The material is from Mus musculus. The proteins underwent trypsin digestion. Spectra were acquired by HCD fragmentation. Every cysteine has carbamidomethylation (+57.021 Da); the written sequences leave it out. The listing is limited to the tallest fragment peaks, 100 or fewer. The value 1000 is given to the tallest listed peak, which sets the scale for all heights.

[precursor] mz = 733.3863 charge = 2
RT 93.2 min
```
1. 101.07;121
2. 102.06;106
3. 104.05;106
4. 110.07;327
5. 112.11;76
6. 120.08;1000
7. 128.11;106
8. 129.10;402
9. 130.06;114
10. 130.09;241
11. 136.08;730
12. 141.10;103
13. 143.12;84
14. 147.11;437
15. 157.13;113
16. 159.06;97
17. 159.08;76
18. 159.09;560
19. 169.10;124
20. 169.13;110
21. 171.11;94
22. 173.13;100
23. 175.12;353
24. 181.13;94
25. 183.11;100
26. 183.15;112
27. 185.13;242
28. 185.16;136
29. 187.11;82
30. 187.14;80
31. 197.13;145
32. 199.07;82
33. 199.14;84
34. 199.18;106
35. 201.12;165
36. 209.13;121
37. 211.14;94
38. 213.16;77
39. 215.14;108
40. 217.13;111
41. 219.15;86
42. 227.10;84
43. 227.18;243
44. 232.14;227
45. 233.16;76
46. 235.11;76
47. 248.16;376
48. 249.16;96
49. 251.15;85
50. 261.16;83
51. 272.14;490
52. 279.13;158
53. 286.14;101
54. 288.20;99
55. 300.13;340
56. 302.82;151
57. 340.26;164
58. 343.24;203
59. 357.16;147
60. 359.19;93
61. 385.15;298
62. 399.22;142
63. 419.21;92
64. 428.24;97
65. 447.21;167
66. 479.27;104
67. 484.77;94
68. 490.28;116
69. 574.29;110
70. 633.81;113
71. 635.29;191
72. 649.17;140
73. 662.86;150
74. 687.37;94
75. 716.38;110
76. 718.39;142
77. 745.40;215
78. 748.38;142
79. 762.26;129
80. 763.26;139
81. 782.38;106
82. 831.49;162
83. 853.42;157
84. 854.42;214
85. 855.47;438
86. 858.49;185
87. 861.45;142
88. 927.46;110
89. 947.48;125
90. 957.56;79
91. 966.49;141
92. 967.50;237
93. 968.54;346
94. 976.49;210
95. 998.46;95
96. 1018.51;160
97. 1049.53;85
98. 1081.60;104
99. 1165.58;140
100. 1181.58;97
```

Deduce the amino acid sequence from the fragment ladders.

Neutral mass 1464.758 Da (precursor m/z 733.3863, 2+).

y ladder, starting at 19.018 for water plus a proton, read from the C-terminus:
y1 147.11: +128.09 = K
y2 248.16: +101.05 = T
y4 490.28: +242.12 = a gap (could be E + L/I, or K + N, or N + Q, in either order)
y6 718.39: +228.11 = a gap (could be D + L/I, or E + V, or M + P, in either order)
y7 831.49: +113.10 = L/I
y8 968.54: +137.05 = H
The gap from the last y ion to the whole peptide (MH+) is 497.23, which corresponds to residues left unassigned

Reading from the N-terminal end, the b series starts at a proton (1.007):
b ion 199.07: +198.06 = residues left unassigned
b ion 385.15: +186.08 = W
b ion 635.29: +250.14 = a gap (could be H + L/I, in either order)
b ion 748.38: +113.09 = L/I
b ion 861.45: +113.07 = L/I
b ion 976.49: +115.04 = D

From b 385.15, y 968.54 and the neutral mass: 113.08 = L/I

Together the steps give (198.06 Da)WLHLLD(242.12 Da)TK, with each open stretch written as its mass. L is written for L/I.

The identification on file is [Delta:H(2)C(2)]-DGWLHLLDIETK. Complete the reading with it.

198.06: [Delta:H(2)C(2)]-DG, 198.064 by calculation
242.12: IE, 242.127 by calculation
Its calculated mass is 1464.761 Da, and the precursor gives 1464.758.

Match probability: 85%
Peak identities: 102.06 = imm(E) | 110.07 = imm(H) | 129.10 = y1-H2O | 130.09 = y1-NH3 | 147.11 = y1 | 159.09 = imm(W) | 199.07 = b2 | 248.16 = y2 | 357.16 = a3 | 359.19 = y3-H2O | 385.15 = b3 | 484.77 = y8 2+ | 490.28 = y4 | 635.29 = b5 | 662.86 = y11 2+ | 718.39 = y6 | 748.38 = b6 | 831.49 = y7 | 861.45 = b7 | 968.54 = y8 | 976.49 = b8